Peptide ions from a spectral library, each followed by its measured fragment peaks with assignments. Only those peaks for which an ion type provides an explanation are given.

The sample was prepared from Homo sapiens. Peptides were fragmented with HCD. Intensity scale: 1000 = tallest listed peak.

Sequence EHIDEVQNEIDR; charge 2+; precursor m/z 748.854
x=158.093 y=44 y1-NH3
x=175.119 y=530 y1
x=223.156 y=81 int(HI-CO)
x=229.119 y=33 int(ID)
x=239.114 y=125 a2
x=243.133 y=39 int(EI)
x=244.093 y=41 int(NE)
x=249.098 y=792 b2-H2O
x=251.150 y=49 int(HI)
x=267.109 y=1000 b2
x=273.119 y=31 y2-NH3
x=290.145 y=49 y2
x=362.182 y=91 b3-H2O
x=366.176 y=29 int(HID)
x=380.193 y=258 b3
x=403.230 y=77 y3
x=477.209 y=191 b4-H2O
x=495.219 y=80 b4
x=532.272 y=50 y4
x=606.252 y=103 b5-H2O
x=624.263 y=62 b5
x=646.317 y=84 y5
x=684.330 y=114 y11^2
x=705.318 y=31 b6-H2O
x=723.334 y=34 b6
x=756.363 y=32 y6-H2O
x=757.349 y=60 y6-NH3
x=774.373 y=195 y6
x=873.443 y=211 y7
x=984.472 y=46 y8-H2O
x=1002.485 y=247 y8
x=1100.492 y=56 y9-NH3
x=1117.512 y=766 y9
x=1230.596 y=579 y10
P(correct): 99%

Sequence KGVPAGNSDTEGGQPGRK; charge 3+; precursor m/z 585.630
x=129.102 y=304 y1-H2O
x=147.113 y=89 y1
x=169.097 y=174 b2-NH3
x=186.124 y=74 b2
x=226.119 y=96 int(PAG)
x=229.148 y=86 y4^2
x=257.197 y=151 a3
x=267.181 y=143 b3-H2O
x=268.166 y=95 b3-NH3
x=285.192 y=527 b3
x=340.161 y=149 int(PAGN)
x=350.199 y=74 y7^2
x=453.282 y=95 b5
x=457.288 y=1000 y4
x=542.221 y=205 int(PAGNSD)
x=624.345 y=118 b7
x=642.368 y=168 y6
x=699.389 y=782 y7
x=711.380 y=98 b8
x=727.339 y=133 y15-NH3^2
x=735.849 y=507 y15^2
x=826.404 y=268 b9
x=828.433 y=238 y8
x=909.446 y=141 b10-H2O
x=927.452 y=124 b10
x=929.480 y=235 y9
x=1044.507 y=87 y10
P(correct): 99%

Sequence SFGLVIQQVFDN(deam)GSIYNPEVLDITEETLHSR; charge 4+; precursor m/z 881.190
x=242.149 y=64 int(IQ)
x=257.124 y=67 int(QQ)
x=260.086 y=56 int(N(deam)GS)
x=262.150 y=130 y2
x=278.113 y=194 int(YN)
x=292.129 y=437 b3
x=326.170 y=213 int(PEV)
x=328.185 y=55 int(VLD)
x=370.207 y=127 int(IQQ)
x=377.218 y=69 a4
x=387.201 y=154 b4-H2O
x=399.209 y=175 y3
x=405.210 y=254 b4
x=469.275 y=119 int(VIQQ)
x=476.287 y=140 a5
x=486.269 y=177 b5-H2O
x=504.281 y=375 b5
x=554.281 y=192 int(PEVLD)
x=613.341 y=177 y5
x=617.366 y=179 b6
x=742.382 y=191 y6
x=811.414 y=53 y14-NH3^2
x=819.919 y=1000 y14^2
x=868.437 y=56 y15-NH3^2
x=871.423 y=175 y7
x=873.478 y=139 b8
x=958.474 y=363 y16^2
x=972.467 y=634 y8
x=1015.014 y=69 y17^2
x=1085.556 y=256 y9
x=1144.542 y=71 y20^2
x=1200.587 y=582 y10
x=1202.071 y=56 y21^2
x=1267.093 y=54 y22-NH3^2
x=1313.664 y=569 y11
x=1412.737 y=270 y12
x=1638.832 y=397 y14
x=1639.825 y=461 y14 13C
x=1752.875 y=69 y15
P(correct): 98%

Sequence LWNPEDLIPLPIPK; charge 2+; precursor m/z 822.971
x=129.102 y=233 y1-H2O
x=147.113 y=109 y1
x=159.091 y=224 immonium W
x=183.149 y=208 int(IP-CO)
x=199.107 y=54 int(PE-CO)
x=211.144 y=321 int(IP)
x=212.103 y=68 int(NP)
x=226.155 y=98 y2-H2O
x=227.102 y=79 int(PE)
x=244.165 y=1000 y2
x=272.175 y=601 a2
x=300.170 y=724 b2
x=301.129 y=178 int(WN)
x=308.196 y=226 int(PLP)
x=342.129 y=290 int(PED)
x=414.213 y=153 b3
x=421.280 y=289 int(IPLP)
x=454.301 y=500 y4
x=455.212 y=420 int(PEDL)
x=456.171 y=130 int(NPED)
x=568.297 y=260 int(PEDLI)
x=664.438 y=967 y6
x=777.521 y=134 y7
x=890.603 y=94 y8
x=1005.630 y=119 y9
x=1134.676 y=86 y10
x=1231.727 y=420 y11
x=1345.759 y=93 y12
P(correct): 99%